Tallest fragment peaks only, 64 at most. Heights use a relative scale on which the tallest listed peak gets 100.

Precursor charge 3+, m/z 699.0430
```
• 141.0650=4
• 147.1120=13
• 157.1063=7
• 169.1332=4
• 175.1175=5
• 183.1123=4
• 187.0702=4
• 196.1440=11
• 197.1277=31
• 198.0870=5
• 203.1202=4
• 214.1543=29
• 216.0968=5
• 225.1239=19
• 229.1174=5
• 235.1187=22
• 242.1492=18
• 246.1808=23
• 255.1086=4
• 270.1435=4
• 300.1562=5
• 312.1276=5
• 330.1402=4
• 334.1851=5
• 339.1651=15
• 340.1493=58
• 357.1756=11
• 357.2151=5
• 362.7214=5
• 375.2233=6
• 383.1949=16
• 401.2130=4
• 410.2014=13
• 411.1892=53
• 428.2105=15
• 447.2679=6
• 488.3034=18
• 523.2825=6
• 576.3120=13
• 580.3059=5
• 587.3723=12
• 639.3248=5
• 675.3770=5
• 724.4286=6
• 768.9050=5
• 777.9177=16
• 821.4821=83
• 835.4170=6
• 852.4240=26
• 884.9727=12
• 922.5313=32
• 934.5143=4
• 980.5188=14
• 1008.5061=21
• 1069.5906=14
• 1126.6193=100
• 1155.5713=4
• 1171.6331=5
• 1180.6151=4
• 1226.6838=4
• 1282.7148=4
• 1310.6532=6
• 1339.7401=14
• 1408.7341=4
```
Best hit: QLDALGGTGGVGFTPHVIEVK, 0.99
Mods: none | Chemical formula: C94H151N25O29 | Error: -1.8 ppm | Matched intensity: 81% | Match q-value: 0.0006 | Residues whose order the peaks leave open: Q1-L2, G6-T8, G10-V11
Explained peaks:
mz,ion
147.1120,y1
187.0702,int DA
198.0870,int GGT-H2O
214.1543,a2
216.0968,int GGT
225.1239,b2-NH3
229.1174,int LD
235.1187,int PH
242.1492,b2
246.1808,y2
300.1562,int LDA
334.1851,int PHV
339.1651,b3-H2O
340.1493,b3-NH3
357.1756,b3
357.2151,y3-H2O
362.7214,y6(2+)
375.2233,y3
410.2014,b4-H2O
411.1892,b4-NH3
428.2105,b4
447.2679,int PHVI
488.3034,y4
523.2825,b5-H2O
576.3120,int PHVIE
580.3059,b6-H2O
587.3723,y5
675.3770,int PHVIEV
724.4286,y6
768.9050,y16-H2O(2+)
777.9177,y16(2+)
821.4821,y7
852.4240,b10-H2O
922.5313,y8
1008.5061,b12-H2O
1069.5906,y9
1126.6193,y10
1155.5713,b13-H2O
1282.7148,y12
1339.7401,y13

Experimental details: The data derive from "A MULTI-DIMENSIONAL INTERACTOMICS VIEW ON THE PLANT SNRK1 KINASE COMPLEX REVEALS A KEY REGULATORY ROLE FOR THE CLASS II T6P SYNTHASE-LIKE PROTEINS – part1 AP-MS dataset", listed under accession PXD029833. Species sampled: Arabidopsis thaliana. Protease: trypsin.